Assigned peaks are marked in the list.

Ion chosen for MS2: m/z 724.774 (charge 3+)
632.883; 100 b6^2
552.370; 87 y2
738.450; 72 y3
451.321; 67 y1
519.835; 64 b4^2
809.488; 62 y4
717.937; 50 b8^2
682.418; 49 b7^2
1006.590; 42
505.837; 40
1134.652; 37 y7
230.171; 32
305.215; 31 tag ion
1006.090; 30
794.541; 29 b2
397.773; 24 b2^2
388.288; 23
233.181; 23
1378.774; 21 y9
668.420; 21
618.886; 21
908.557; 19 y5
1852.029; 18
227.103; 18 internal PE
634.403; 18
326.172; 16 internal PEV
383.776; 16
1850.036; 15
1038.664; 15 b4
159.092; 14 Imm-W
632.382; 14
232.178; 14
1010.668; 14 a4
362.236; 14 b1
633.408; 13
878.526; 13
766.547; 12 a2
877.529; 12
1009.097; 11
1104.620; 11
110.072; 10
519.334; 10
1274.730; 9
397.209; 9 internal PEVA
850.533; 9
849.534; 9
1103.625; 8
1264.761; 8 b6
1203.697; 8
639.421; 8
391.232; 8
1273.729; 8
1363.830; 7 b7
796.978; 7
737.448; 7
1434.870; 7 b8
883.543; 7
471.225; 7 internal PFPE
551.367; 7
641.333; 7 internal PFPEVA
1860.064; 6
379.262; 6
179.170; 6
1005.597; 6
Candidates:
* [TMTpro]-GK[TMTpro]PFPEVAWTK[TMTpro] (confidence 0.99)
Modified residues: a TMTpro tag on the N-terminus, a TMTpro tag on K2 and a TMTpro tag on K11
Backbone bonds with an ion: 8 of 10
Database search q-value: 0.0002
Species: Mus musculus
Neutral mass: 2171.300 Da

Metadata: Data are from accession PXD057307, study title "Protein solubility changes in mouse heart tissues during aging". Sample from Mus musculus. Sample details: material: heart tissue; fraction: 40. Protein digestion was performed with trypsin. Tandem mass spectra were obtained on Q Exactive HF by means of HCD fragmentation.